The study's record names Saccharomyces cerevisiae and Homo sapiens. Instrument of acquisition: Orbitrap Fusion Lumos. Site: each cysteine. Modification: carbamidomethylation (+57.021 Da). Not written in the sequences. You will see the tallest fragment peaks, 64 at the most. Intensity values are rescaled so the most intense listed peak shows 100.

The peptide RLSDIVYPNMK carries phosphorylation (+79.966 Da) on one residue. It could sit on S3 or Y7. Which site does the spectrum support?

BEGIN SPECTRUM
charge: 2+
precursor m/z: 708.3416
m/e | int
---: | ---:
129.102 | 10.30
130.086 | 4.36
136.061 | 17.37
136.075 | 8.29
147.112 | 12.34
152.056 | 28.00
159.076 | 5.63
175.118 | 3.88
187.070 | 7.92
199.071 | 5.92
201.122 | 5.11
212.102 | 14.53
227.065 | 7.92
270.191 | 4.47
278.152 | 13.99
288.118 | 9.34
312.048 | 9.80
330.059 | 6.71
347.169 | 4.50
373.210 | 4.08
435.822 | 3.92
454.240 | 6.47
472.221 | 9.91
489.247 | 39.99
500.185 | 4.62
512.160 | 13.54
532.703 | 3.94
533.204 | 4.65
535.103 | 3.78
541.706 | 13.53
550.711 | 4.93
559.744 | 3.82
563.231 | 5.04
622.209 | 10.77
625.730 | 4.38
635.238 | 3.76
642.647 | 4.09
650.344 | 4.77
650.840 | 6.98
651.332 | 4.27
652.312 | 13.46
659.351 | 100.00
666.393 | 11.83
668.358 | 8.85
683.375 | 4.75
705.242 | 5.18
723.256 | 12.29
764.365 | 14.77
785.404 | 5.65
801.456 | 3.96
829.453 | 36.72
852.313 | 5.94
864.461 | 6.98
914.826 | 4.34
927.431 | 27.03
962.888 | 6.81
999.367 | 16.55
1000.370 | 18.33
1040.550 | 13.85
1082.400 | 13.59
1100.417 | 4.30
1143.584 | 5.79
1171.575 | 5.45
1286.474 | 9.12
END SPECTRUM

The modification must be on S3, not on Y7, to fit y5 at 652.312, b6 at 764.365 and y7 at 864.461. The site is S3, that is, RLS[Phospho]DIVYPNMK.

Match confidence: 99%
Fragment matches: 129.102 y1-H2O | 130.086 y1-NH3 | 136.075 Y immonium | 147.112 y1 | 212.102 PN internal | 270.191 b2 | 278.152 y2 | 454.240 b4-H3PO4 | 472.221 y4-NH3 | 489.247 y4 | 652.312 y5 | 659.351 precursor-H3PO4++ | 666.393 b6-H3PO4 | 764.365 b6 | 829.453 b7-H3PO4 | 864.461 y7 | 927.431 b7 | 1040.550 b9-H3PO4